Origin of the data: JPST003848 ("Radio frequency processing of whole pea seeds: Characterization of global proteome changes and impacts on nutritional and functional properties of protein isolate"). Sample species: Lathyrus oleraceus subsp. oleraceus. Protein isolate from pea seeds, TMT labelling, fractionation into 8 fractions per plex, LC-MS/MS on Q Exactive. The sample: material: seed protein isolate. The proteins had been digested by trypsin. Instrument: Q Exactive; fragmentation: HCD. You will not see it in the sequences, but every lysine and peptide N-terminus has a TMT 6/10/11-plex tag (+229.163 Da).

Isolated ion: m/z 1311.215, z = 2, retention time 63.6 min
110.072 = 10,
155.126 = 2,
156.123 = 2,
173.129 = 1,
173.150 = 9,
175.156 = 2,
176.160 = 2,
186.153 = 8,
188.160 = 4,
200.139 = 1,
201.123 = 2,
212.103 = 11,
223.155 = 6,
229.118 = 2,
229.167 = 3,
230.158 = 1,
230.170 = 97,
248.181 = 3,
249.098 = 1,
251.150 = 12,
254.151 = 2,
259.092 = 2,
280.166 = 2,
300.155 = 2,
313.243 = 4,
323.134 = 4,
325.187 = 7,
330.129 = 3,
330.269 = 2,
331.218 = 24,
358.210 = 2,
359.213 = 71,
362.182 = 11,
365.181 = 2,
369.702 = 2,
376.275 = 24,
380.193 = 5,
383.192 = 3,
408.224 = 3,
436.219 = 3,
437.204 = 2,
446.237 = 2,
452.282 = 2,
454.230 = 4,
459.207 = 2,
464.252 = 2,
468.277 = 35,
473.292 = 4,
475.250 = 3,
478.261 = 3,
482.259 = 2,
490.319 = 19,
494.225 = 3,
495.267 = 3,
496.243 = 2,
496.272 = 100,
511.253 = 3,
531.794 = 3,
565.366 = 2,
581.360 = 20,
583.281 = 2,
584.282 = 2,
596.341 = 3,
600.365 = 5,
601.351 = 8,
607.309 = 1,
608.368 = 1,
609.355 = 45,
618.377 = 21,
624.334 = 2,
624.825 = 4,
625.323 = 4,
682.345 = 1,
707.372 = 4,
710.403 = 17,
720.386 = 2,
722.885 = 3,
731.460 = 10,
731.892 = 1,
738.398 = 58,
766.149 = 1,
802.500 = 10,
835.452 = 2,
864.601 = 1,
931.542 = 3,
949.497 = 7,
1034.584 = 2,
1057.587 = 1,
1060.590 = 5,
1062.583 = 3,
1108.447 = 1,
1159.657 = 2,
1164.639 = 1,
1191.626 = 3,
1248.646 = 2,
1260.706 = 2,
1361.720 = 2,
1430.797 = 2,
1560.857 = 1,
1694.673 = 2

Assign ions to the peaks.
376.275 is y1 | 490.319 is y2 | 618.377 is y3 | 731.460 is y4 | 802.500 is y5 | 931.542 is y6 | 1060.590 is y7 | 1159.657 is y8 | 1260.706 is y9 | 1430.797 is y11 | 359.213 is b1 | 496.272 is b2 | 609.355 is b3 | 738.398 is b4 | 835.452 is b5 | 949.497 is b6 | 1062.583 is b7 | 1191.626 is b8 | 1248.646 is b9 | 624.825 is b9++ | 1361.720 is b10 | 731.892 is b11++ | 473.292 is y2-NH3 | 600.365 is y3-H2O | 601.351 is y3-NH3 | 478.261 is b2-H2O | 720.386 is b4-H2O | 722.885 is b11-H2O++ | 331.218 is a1 | 468.277 is a2 | 581.360 is a3 | 710.403 is a4 | 1034.584 is a7 | 173.129 is internal TV-CO | 201.123 is internal TV | 212.103 is internal PN | 223.155 is internal HL-CO | 229.118 is internal VE | 251.150 is internal HL | 259.092 is internal EE | 300.155 is internal LEG | 325.187 is internal PNL | 330.129 is internal EEA | 362.182 is internal HLE-H2O | 380.193 is internal HLE | 454.230 is internal LEPN | 459.207 is internal TVEE | 511.253 is internal PNLEG | 624.334 is internal PNLEGL | 110.072 is immonium H | 230.170 is tag ion | 625.323 is b9++ isotope

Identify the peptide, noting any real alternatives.
EHLEPNLEGLTVEEAIQNK
Probability correct: 99%
Close rivals: none

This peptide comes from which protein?
Seed linoleate 9S-lipoxygenase-3 (LOX1.3, P09918, Pisum sativum), residues 408 to 426 (other genes whose proteins hold it: 1).

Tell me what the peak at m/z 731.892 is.
m/z 731.892 is assigned as b11++, that is, the first 11 residues (EHLEPNLEGLT), charge 2+.

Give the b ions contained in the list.
b1, b2, b3, b4, b5, b6, b7, b8, b9, b10 and b11.